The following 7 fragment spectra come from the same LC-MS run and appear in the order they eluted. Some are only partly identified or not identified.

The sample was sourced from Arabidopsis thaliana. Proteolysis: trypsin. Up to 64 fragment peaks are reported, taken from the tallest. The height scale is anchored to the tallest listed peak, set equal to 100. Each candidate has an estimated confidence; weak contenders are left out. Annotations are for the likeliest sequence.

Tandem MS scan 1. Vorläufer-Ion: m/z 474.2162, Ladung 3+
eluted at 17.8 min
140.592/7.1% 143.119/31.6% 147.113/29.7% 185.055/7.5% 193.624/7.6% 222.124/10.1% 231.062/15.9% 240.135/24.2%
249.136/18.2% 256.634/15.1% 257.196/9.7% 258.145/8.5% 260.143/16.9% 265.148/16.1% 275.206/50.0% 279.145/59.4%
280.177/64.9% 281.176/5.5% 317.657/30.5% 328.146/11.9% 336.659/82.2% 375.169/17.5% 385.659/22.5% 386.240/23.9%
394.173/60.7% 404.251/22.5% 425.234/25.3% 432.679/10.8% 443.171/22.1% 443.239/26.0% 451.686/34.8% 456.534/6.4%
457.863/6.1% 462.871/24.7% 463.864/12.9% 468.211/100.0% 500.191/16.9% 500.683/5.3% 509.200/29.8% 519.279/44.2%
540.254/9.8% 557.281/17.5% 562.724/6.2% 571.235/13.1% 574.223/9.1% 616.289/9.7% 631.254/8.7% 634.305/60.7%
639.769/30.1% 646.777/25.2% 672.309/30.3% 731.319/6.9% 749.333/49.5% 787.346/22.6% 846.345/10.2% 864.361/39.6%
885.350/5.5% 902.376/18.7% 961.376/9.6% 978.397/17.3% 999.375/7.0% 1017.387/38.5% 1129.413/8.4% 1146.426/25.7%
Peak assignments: 147.113 [y1]; 275.206 [y2]; 404.251 [y3]; 519.279 [y4]; 260.143 [y4^2]; 634.305 [y5]; 317.657 [y5^2]; 749.333 [y6]; 375.169 [y6^2]; 864.361 [y7]; 432.679 [y7^2]; 978.397 [y8]; 571.235 [y9^2]; 639.769 [y10^2]; 280.177 [b2]; 140.592 [b2^2]; 443.239 [b3]; 222.124 [b3^2]; 557.281 [b4]; 279.145 [b4^2]; 672.309 [b5]; 336.659 [b5^2]; 787.346 [b6]; 394.173 [b6^2]; 451.686 [b7^2]; 1017.387 [b8]; 509.200 [b8^2]; 1146.426 [b9]; 257.196 [y2-H2O]; 386.240 [y3-H2O]; 193.624 [y3-H2O^2]; 616.289 [y5-H2O]; 731.319 [y6-H2O]; 846.345 [y7-H2O]; 961.376 [y8-NH3]; 562.724 [y9-NH3^2]; 631.254 [y10-NH3^2]; 425.234 [b3-H2O]; 540.254 [b4-NH3]; 328.146 [b5-NH3^2]; 385.659 [b6-NH3^2]; 443.171 [b7-NH3^2]; 999.375 [b8-H2O]; 500.191 [b8-H2O^2]; 500.683 [b8-NH3^2]; 1129.413 [b9-NH3]; 468.211 [prec-H2O^3]; 231.062 [int. DD]; 240.135 [int. EK-H2O]; 258.145 [int. EK]
Best match: K[Methyl]HYNDDDDEKK, 0.90
Error: +0.1 ppm; Matched intensity: 87%; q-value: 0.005; Observed mass: 1419.627 Da

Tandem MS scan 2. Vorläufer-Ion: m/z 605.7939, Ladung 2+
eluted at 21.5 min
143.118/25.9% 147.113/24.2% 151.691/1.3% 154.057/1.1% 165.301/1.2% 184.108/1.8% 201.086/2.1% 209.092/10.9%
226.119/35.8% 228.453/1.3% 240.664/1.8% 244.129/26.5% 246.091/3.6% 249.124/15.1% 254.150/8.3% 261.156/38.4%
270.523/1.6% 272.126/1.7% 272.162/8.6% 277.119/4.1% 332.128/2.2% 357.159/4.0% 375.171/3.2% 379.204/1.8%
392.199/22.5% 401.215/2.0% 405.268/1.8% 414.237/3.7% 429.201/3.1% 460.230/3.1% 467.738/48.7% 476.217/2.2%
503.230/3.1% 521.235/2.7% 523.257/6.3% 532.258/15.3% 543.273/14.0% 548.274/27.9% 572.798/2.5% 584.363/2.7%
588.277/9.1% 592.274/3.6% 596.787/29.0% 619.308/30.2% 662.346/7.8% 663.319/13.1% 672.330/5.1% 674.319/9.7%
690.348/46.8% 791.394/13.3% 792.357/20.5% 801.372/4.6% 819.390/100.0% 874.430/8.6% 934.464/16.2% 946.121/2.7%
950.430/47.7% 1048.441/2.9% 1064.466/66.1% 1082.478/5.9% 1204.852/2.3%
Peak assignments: 147.113 [y1]; 261.156 [y2]; 392.199 [y3]; 521.235 [y4]; 592.274 [y5]; 663.319 [y6]; 792.357 [y7]; 934.464 [y8]; 467.738 [y8^2]; 532.258 [y9^2]; 277.119 [b2]; 548.274 [b4]; 619.308 [b5]; 690.348 [b6]; 819.390 [b7]; 950.430 [b8]; 1064.466 [b9]; 244.129 [y2-NH3]; 375.171 [y3-NH3]; 503.230 [y4-H2O]; 523.257 [y9-H2O^2]; 401.215 [b3-H2O]; 672.330 [b6-H2O]; 801.372 [b7-H2O]; 249.124 [a2]; 791.394 [a7]; 596.787 [prec-H2O^2]; 201.086 [int. EA]; 246.091 [int. MN]; 254.150 [int. EK[Methyl]-H2O]; 272.126 [int. EAA]; 272.162 [int. EK[Methyl]]; 332.128 [int. AEM]; 414.237 [int. K[Methyl]EAA]
Best match: FEK[Methyl]EAAEMNK, 0.90
Error: +2.7 ppm; Matched intensity: 80%; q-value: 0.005; Observed mass: 1209.573 Da

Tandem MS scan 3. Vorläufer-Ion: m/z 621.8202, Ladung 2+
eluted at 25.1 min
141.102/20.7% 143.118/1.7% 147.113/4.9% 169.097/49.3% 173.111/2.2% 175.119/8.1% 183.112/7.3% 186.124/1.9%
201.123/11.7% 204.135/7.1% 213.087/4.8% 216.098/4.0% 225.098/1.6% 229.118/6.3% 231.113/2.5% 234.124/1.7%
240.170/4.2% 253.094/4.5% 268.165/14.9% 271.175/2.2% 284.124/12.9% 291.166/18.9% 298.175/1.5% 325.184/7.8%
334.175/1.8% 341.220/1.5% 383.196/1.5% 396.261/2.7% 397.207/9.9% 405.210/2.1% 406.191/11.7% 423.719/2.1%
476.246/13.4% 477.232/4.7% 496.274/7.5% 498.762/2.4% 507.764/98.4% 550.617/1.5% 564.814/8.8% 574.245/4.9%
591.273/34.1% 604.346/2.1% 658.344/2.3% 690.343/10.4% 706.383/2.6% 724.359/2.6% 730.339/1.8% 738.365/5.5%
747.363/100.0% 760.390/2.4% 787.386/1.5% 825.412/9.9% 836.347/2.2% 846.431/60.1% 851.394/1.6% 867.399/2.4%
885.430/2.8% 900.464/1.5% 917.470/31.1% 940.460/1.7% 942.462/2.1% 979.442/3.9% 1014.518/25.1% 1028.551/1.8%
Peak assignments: 147.113 [y1]; 204.135 [y2]; 291.166 [y3]; 406.191 [y4]; 477.232 [y5]; 591.273 [y6]; 690.343 [y7]; 747.363 [y8]; 846.431 [y9]; 423.719 [y9^2]; 917.470 [y10]; 1014.518 [y11]; 507.764 [y11^2]; 229.118 [b2]; 397.207 [b4]; 496.274 [b5]; 186.124 [y2-H2O]; 574.245 [y6-NH3]; 730.339 [y8-NH3]; 498.762 [y11-H2O^2]; 201.123 [a2]; 298.175 [a3]; 141.102 [int. PA-CO]; 169.097 [int. PA]; 213.087 [int. DP]; 268.165 [int. PAV]; 284.124 [int. DPA]
Best match: LDPAVGVNAN[Deamidated]SGK, 0.75; alternatively LDPAVGVN[Deamidated]ANSGK, 0.20
Observed mass: 1241.626 Da

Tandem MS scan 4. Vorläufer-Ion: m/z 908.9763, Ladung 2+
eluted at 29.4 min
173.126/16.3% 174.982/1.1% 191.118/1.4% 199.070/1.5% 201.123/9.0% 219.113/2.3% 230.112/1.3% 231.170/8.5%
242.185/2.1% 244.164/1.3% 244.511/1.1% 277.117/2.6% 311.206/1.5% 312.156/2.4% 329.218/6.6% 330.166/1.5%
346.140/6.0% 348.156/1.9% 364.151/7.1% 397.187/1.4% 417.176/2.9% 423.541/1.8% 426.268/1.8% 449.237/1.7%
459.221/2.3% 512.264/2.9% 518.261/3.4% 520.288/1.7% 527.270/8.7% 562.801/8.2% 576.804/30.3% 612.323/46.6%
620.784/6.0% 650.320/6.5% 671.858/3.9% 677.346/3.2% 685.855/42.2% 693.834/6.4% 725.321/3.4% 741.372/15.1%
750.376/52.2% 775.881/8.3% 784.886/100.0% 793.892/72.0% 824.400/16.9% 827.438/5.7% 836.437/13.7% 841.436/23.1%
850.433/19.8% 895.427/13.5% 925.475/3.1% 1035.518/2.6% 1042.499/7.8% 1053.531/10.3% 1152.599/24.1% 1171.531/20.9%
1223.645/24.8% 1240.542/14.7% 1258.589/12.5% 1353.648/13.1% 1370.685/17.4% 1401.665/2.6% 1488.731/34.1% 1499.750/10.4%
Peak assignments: 231.170 [y2]; 1488.731 [y14]; 201.123 [b2]; 329.218 [b3]; 426.268 [b4]; 925.475 [b9]; 1053.531 [b10]; 527.270 [b10^2]; 1152.599 [b11]; 576.804 [b11^2]; 1223.645 [b12]; 612.323 [b12^2]; 685.855 [b13^2]; 1499.750 [b14]; 750.376 [b14^2]; 793.892 [b15^2]; 850.433 [b16^2]; 311.206 [b3-H2O]; 1035.518 [b10-H2O]; 518.261 [b10-H2O^2]; 677.346 [b13-NH3^2]; 741.372 [b14-H2O^2]; 784.886 [b15-H2O^2]; 841.436 [b16-H2O^2]; 173.126 [a2]; 191.118 [int. AF-CO]; 219.113 [int. AF]; 230.112 [int. TQ]; 242.185 [int. LK]; 277.117 [int. FE]; 312.156 [int. ESI-H2O]; 330.166 [int. ESI]; 346.140 [int. FES-H2O]; 348.156 [int. AFE]; 364.151 [int. FES]
Best match: SLKPSSSHTQVAFESIV, 0.99
Error: +0.8 ppm; Matched intensity: 75%; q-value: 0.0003; Taxon: Arabidopsis thaliana; Observed mass: 1815.938 Da

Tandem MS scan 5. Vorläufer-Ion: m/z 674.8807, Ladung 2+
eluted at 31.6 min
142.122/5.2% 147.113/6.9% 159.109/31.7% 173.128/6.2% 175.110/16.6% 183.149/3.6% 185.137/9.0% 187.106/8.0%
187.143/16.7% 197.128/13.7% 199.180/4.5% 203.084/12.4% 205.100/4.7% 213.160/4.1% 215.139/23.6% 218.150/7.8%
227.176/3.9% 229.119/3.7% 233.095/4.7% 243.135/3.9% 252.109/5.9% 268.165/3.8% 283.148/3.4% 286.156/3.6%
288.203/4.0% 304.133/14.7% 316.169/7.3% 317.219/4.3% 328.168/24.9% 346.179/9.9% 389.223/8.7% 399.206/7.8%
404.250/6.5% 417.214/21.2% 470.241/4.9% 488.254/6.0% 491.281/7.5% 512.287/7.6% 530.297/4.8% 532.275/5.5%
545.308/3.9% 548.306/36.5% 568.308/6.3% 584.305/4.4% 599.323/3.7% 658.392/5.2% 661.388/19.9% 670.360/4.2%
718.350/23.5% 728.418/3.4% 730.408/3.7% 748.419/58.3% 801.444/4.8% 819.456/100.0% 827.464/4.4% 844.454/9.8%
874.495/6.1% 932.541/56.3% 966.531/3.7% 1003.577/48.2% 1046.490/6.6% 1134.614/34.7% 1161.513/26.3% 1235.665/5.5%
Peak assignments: 147.113 [y1]; 218.150 [y2]; 317.219 [y3]; 404.250 [y4]; 491.281 [y5]; 548.306 [y6]; 661.388 [y7]; 748.419 [y8]; 819.456 [y9]; 932.541 [y10]; 1003.577 [y11]; 1134.614 [y12]; 1235.665 [y13]; 215.139 [b2]; 346.179 [b3]; 417.214 [b4]; 530.297 [b5]; 730.408 [y8-H2O]; 197.128 [b2-H2O]; 328.168 [b3-H2O]; 399.206 [b4-H2O]; 512.287 [b5-H2O]; 670.360 [b7-H2O]; 187.143 [a2]; 389.223 [a4]; 187.106 [int. SV]; 203.084 [int. MA]; 205.100 [int. TM-CO]; 233.095 [int. TM]; 304.133 [int. TMA]; 316.169 [int. MAL]
Best match: LTMALASIGSSVAK, 0.99
Error: +2.7 ppm; Matched intensity: 71%; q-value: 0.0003; Observed mass: 1347.747 Da

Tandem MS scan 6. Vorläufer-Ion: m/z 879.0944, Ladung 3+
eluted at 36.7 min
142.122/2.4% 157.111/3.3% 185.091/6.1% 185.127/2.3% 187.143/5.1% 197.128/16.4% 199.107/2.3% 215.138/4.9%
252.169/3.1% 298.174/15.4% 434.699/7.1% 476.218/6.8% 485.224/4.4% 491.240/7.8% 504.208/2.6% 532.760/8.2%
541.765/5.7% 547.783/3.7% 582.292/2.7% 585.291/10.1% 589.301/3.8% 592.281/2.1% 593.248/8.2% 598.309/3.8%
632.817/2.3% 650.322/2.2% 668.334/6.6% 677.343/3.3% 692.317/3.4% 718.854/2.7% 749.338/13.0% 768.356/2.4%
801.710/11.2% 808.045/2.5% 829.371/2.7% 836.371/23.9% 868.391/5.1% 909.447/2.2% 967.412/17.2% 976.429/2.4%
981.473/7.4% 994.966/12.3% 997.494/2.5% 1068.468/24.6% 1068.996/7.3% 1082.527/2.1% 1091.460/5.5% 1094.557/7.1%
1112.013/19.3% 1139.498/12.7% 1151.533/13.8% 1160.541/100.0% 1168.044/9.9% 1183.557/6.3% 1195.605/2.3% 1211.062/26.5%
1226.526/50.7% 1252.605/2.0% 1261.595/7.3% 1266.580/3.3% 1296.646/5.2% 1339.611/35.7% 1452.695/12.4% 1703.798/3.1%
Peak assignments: 585.291 [y5]; 829.371 [y7]; 976.429 [y8]; 1226.526 [y10]; 1339.611 [y11]; 1452.695 [y12]; 1261.595 [y22^2]; 1183.557 [b11]; 1296.646 [b12]
Best match: LPNLPGEFDEALLLDFEDPSPER plus a sodium ion in place of a proton (+21.982 Da), site not determined, 0.40
Observed mass: 2634.261 Da

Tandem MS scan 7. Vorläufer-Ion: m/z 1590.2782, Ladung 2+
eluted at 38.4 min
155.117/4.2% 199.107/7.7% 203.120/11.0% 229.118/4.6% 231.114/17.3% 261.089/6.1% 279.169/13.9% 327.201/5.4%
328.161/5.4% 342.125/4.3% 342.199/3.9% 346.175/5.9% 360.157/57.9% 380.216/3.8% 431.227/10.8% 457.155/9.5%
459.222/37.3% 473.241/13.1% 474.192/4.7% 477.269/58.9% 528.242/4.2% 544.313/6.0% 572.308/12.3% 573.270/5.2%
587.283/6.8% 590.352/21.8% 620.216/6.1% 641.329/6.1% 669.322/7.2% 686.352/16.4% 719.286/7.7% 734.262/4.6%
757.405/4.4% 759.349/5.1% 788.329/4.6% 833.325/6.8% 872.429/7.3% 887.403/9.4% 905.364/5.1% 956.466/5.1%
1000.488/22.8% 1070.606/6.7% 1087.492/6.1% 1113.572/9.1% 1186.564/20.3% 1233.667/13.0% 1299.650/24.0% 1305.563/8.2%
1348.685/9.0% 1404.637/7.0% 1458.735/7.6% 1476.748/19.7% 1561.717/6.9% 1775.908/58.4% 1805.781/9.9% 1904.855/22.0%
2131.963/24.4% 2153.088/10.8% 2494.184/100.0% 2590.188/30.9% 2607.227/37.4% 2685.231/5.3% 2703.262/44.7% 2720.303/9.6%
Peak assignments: 279.169 [y2]; 380.216 [y3]; 477.269 [y4]; 590.352 [y5]; 1070.606 [y9]; 1233.667 [y10]; 1348.685 [y11]; 1476.748 [y12]; 1775.908 [y14]; 2494.184 [y20]; 231.114 [b2]; 360.157 [b3]; 459.222 [b4]; 572.308 [b5]; 686.352 [b6]; 1305.563 [b11]; 1404.637 [b12]; 2590.188 [b21]; 2703.262 [b22]; 1458.735 [y12-H2O]; 669.322 [b6-NH3]; 203.120 [a2]; 431.227 [a4]; 544.313 [a5]; 199.107 [int. PT]; 229.118 [int. EV]; 261.089 [int. ME]; 327.201 [int. VIN]; 342.199 [int. EVI]; 346.175 [int. PTF]; 457.155 [int. PEDD]; 473.241 [int. MEVI]; 620.216 [int. PEDDY]; 719.286 [int. PEDDYV]
Best match: VMEVINPEDDYVWIQDYHLMVLPTFL, 0.99
Error: +0.7 ppm; Matched intensity: 68%; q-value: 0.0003; Observed mass: 3178.542 Da